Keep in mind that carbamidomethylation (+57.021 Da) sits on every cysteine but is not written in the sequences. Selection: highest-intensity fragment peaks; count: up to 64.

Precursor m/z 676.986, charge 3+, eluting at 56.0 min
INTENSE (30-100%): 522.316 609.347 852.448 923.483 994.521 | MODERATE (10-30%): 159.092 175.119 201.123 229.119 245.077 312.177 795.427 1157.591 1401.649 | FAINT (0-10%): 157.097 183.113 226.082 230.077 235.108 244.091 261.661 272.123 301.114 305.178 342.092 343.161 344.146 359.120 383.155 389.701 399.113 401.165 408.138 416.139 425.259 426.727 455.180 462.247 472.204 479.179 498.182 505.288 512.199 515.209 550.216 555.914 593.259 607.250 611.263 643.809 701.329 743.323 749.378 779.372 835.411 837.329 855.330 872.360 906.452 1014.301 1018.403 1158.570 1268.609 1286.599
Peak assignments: {"y1": 175.119, "y2": 312.177, "y3": 425.259, "y4": 522.316, "y4^2+": 261.661, "y5": 609.347, "y5^2+": 305.178, "y6": 795.427, "y7": 852.448, "y7^2+": 426.727, "y8": 923.483, "y8^2+": 462.247, "y9": 994.521, "y10": 1157.591, "y11^2+": 643.809, "y12": 1401.649, "y12^2+": 701.329, "y14^2+": 779.372, "b2": 229.119, "b3": 343.161, "b4": 472.204, "b7": 743.323, "b8": 872.360, "y4-17": 505.288, "y6-17^2+": 389.701, "y7-17": 835.411, "y8-17": 906.452, "y11-18": 1268.609, "b4-17": 455.180, "b5-17": 512.199, "b6-17": 611.263, "b8-17": 855.330, "b9-17": 1018.403, "a2": 201.123, "int. GV": 157.097, "int. NE-18": 226.082, "int. DN": 230.077, "int. YA": 235.108, "int. NE": 244.091, "int. DE": 245.077, "int. GVD": 272.123, "int. NEG": 301.114, "int. VDE": 344.146, "int. DNE": 359.120, "int. EGVD": 401.165, "int. DEY": 408.138, "int. DNEG": 416.139, "int. DEYA": 479.179, "immonium W": 159.092}
Leading candidate: LDNEGVDEYAAGWSPLHR
P(correct): 99%
Also possible: -
Monoisotopic mass: 2027.9337 Da; Observed mass: 2027.936 Da; Stretches of unproven order: L1-D2, G5-V6

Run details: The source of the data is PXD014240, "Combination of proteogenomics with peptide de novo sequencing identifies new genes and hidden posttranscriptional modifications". The analysed material came from Sordaria macrospora. Recorded for this sample: strain: R19027 (wild type); genotype: wild type; genome: PRJNA391581; material: mycelium; time: 7 days; medium: BMM liquid medium; method: trypsin digestion, pH 8. Cleavage enzyme: trypsin.